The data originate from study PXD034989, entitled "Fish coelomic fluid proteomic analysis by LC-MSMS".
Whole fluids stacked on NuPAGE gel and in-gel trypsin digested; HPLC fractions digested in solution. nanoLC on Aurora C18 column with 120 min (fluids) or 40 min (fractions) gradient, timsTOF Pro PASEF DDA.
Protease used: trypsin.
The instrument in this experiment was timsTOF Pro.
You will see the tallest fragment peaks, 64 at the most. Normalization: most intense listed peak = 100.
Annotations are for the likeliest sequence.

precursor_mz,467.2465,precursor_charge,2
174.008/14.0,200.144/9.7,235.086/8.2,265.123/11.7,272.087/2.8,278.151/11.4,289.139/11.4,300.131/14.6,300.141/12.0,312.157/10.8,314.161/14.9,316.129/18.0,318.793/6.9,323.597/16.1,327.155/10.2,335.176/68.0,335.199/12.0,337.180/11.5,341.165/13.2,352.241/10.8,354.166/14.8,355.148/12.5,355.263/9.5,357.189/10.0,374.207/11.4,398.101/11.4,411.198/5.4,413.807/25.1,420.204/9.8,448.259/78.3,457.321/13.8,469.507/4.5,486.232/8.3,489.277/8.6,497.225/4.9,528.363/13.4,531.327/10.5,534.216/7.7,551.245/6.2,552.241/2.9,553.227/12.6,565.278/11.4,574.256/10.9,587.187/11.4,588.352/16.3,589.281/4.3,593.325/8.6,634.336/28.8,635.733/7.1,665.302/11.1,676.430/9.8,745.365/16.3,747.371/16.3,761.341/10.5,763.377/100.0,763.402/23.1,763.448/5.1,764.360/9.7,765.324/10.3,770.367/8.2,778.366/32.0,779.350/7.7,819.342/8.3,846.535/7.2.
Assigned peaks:
278.15 → y2
335.18 → y3
357.19 → internal WIG
448.26 → y4
486.23 → b4
634.34 → y5
745.37 → y6-H2O
763.38 → y6
Interpretation: GLEWIGMK (99%)
Modified residues: none
Chemical formula: C43H68N10O11S
Monoisotopic mass: 932.4790 Da
Explained intensity: 34%
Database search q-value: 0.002
Order taken from the database: G1-L2, M7-K8